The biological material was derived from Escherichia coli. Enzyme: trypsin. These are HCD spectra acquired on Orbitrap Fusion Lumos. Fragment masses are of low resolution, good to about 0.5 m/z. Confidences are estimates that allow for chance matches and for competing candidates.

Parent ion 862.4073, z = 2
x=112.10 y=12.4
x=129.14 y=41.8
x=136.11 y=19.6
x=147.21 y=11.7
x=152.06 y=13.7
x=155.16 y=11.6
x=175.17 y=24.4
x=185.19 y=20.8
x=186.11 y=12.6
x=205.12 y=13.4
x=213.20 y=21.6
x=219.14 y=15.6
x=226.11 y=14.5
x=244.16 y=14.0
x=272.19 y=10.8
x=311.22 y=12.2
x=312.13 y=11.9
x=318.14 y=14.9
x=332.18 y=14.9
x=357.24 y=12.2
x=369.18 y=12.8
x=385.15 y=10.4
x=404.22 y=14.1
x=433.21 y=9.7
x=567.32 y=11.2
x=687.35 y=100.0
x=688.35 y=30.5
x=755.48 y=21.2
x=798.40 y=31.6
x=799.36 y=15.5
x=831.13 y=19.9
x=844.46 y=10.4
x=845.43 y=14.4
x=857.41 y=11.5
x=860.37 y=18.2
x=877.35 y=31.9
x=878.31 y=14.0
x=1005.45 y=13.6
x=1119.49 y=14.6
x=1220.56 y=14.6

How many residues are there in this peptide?
Number of residues: 15.

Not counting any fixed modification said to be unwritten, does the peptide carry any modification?
Yes: oxidation on M1 and oxidation to kynurenine on W9.

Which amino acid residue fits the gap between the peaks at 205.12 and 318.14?
Subtraction gives 113.02, which matches the residue mass of leucine or isoleucine (L/I) (113.08).

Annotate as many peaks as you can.
175.17 -> y1, 404.22 -> y3, 687.35 -> y6, 877.35 -> y7, 1005.45 -> y8, 1119.49 -> y9, 1220.56 -> y10, 205.12 -> b2, 318.14 -> b3, 433.21 -> b4, 860.37 -> y7-NH3, 688.35 -> y6 13C, 878.31 -> y7 13C

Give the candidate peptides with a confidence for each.
#1 M(ox)GLDATNKW(kyn)PGETQR (0.90)

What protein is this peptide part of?
3-octaprenyl-4-hydroxybenzoate carboxy-lyase (ubiD, P58194), residues 451 to 465.

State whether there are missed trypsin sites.
Uncut after K8; total 1.

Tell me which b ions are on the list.
b2, b3 and b4.